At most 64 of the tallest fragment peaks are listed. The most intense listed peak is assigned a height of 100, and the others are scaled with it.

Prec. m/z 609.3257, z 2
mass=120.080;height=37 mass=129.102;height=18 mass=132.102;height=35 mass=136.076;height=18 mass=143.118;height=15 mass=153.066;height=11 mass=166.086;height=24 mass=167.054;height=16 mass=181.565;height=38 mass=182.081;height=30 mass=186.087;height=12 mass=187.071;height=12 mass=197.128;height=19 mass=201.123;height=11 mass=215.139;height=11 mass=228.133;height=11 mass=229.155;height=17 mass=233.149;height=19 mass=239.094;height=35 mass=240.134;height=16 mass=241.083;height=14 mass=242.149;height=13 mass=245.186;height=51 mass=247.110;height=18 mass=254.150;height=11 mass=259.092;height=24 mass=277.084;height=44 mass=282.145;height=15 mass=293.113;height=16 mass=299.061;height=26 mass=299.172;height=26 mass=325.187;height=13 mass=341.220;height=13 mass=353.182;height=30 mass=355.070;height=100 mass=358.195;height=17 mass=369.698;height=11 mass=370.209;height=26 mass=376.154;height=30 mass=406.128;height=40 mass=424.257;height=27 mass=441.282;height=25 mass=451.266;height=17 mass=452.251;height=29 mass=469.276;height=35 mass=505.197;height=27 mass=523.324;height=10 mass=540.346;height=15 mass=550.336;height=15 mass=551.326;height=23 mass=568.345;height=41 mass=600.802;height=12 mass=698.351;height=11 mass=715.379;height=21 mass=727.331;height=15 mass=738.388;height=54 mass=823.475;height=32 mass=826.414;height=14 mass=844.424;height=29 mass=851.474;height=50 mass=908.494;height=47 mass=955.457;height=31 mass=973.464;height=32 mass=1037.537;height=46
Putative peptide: QGIAVVM(ox)EELL
Probability correct: 99%
Formula: C53H92N12O18S
Matched intensity: 39%
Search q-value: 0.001
Stretches of unproven order: Q1-G2
Assigned peaks:
132.102: y(1)
245.186: y(2)
186.087: b(2)
299.172: b(3)
370.209: b(4)
469.276: b(5)
568.345: b(6)
715.379: b(7)
844.424: b(8)
973.464: b(9)
282.145: b(3)-17
353.182: b(4)-17
451.266: b(5)-18
452.251: b(5)-17
550.336: b(6)-18
698.351: b(7)-17
826.414: b(8)-18
955.457: b(9)-18
441.282: a(5)
540.346: a(6)
242.149: internal GIA
341.220: internal GIAV
376.154: internal VM(ox)E
406.128: internal M(ox)EE
505.197: internal VM(ox)EE

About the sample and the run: Sample organism: Homo sapiens. Proteolysis was carried out with chymotrypsin. Precursors were fragmented using HCD; instrument: Orbitrap Eclipse.